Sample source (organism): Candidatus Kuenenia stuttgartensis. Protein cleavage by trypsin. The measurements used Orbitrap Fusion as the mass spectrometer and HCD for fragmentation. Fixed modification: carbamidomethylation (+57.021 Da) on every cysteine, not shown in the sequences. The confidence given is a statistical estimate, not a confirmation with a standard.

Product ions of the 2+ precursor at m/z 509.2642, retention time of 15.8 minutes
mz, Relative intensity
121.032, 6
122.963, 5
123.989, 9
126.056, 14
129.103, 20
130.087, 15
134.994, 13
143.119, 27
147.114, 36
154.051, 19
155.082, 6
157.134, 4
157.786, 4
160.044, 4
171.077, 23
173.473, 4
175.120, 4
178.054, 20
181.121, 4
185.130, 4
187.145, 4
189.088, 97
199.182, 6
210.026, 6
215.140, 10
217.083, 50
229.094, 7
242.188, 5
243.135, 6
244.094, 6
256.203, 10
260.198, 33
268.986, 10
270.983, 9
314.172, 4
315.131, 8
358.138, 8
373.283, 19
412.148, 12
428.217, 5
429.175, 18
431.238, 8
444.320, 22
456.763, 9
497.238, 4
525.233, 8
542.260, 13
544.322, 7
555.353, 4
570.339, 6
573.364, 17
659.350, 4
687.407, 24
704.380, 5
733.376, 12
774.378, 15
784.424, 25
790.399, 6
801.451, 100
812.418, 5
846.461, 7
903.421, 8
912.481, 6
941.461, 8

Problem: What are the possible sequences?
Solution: SENNEALLK (0.99)

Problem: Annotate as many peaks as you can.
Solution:
ion	m/z
y7	801.45
a2	189.09
b2	217.08
y1	147.11
y2	260.20
y7-NH3	784.42
y6	687.41
y4	444.32
y1-H2O	129.10
y3	373.28
internal NNEA	429.18
y5	573.36
y1-NH3	130.09
internal NEA	315.13
internal ENN	358.14
internal NN	229.09
y8-H2O	912.48
internal EN	244.09
internal NEAL	428.22
y2-H2O	242.19
internal AL-CO	157.13
internal EAL	314.17
y5-H2O	555.35
internal AL	185.13

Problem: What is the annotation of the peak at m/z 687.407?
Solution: Ion: y6. m/z: 687.407. Corresponds to the last 6 residues (NEALLK), charge 1+.

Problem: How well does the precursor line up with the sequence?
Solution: By calculation the m/z is 509.2642, which means an error of 0.0 ppm.

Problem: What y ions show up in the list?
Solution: y1, y2, y3, y4, y5, y6 and y7.

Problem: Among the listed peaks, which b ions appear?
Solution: b2.